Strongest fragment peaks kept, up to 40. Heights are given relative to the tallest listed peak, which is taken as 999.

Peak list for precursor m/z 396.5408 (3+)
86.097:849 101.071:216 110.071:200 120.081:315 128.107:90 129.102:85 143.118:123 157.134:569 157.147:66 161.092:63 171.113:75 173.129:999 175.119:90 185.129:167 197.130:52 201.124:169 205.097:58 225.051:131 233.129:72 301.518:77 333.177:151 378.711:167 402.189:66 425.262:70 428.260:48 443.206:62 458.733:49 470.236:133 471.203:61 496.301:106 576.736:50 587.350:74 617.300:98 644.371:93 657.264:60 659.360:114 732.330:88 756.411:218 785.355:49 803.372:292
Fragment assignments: 333.177 y_3, 470.236 y_4, 617.300 y_5, 732.330 y_6, 803.372 y_7, 402.189 y_7++, 458.733 y_8++, 201.124 b_2, 129.102 y_1-H2O, 785.355 y_7-H2O, 173.129 a_2, 143.118 internal-VA-CO, 157.134 internal-AL-CO, 171.113 internal-VA, 185.129 internal-AL, 86.097 imm(L/I), 110.071 imm(H), 120.081 imm(F)
Suggested sequence: TVALADFHGEK
P(correct): 99%
Mass error: +2.0 ppm
Intensity explained: 69%
Backbone bonds with an ion: 7 of 10
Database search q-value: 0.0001
Stretches of unproven order: T1-V2, G9-K11

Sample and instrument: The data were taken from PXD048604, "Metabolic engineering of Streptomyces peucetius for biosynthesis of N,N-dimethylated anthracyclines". The sample originates from Streptomyces peucetius subsp. caesius. Digestion was done with trypsin. Fragment spectra were generated by HCD and measured on Q Exactive HF.